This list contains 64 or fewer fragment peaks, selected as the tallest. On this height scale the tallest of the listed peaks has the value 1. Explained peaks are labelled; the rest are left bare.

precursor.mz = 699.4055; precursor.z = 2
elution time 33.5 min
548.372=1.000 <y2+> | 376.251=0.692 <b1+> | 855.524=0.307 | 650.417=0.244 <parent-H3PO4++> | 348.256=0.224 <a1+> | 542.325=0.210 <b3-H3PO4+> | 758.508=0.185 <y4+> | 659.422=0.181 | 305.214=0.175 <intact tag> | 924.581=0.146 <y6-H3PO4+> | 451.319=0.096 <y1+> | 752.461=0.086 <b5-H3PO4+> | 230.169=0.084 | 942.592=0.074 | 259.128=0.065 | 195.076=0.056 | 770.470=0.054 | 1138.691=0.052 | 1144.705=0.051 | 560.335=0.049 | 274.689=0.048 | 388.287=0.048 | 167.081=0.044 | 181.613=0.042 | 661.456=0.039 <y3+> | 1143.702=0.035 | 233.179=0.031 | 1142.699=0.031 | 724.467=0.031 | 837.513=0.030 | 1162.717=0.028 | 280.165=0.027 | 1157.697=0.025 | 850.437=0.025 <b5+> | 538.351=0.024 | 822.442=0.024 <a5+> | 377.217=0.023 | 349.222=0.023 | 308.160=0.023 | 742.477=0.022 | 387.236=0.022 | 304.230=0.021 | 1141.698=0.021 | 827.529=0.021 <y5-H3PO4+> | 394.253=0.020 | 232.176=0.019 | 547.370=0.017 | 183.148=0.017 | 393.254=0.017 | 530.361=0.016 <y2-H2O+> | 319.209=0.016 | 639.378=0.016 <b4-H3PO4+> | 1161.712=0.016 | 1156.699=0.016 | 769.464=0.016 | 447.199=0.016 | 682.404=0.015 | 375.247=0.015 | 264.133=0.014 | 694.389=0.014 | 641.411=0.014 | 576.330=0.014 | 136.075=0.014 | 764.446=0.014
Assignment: (tmtpro)-APS(ph)PLPK(tmtpro)
Match confidence: confident
Molecular formula: C49[13C]14H107N10[15N]4O18P | Error: -0.9 ppm | Share of listed intensity explained: 63% | Bonds covered: 5 of 6 | From protein: Ubiquitin-associated domain-containing protein 1 (UBAC1, Q9BSL1) | Order not shown by the fragments: P2-S3

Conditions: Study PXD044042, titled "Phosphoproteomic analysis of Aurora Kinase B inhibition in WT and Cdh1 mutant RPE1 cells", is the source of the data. The origin of the sample is Homo sapiens. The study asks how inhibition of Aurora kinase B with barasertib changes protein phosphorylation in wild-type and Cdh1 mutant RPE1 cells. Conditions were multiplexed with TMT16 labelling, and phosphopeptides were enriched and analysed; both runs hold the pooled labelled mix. Sample conditions: strain: RPE1; material: cells; tmt mix: wild type and Cdh1 mutant, barasertib and untreated. Peptides were produced with trypsin as the protease. Acquisition details: instrument Orbitrap Eclipse, fragmentation HCD.